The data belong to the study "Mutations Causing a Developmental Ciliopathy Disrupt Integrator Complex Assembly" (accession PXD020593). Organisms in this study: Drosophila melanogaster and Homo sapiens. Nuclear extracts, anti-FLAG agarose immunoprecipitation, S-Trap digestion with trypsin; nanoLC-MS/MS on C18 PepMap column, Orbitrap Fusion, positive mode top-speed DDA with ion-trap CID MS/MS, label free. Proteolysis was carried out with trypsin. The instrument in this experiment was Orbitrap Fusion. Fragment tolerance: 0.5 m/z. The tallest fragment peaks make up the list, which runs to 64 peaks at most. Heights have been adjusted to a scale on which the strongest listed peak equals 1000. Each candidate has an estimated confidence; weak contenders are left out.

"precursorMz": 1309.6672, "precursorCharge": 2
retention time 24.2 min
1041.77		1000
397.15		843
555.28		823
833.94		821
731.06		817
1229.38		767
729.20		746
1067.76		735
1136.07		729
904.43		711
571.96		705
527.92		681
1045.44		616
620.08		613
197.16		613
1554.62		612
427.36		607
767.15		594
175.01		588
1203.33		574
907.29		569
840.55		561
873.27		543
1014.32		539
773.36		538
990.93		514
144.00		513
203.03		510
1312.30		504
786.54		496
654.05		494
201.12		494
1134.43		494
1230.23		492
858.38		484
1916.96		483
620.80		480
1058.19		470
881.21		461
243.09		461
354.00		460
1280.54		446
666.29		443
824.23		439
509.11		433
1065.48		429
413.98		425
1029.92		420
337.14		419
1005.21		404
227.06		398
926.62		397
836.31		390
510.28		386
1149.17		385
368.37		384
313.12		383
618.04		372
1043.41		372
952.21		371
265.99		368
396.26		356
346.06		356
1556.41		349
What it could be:
1) KLEAISMMGTLELNANNNEEIKR (prob. 60%)
Precursor neutral mass: 2617.320 Da
Annotated peaks:
m/z 175.01: y1
m/z 555.28: b5
m/z 773.36: b7
m/z 904.43: b8
m/z 1045.44: b10-NH3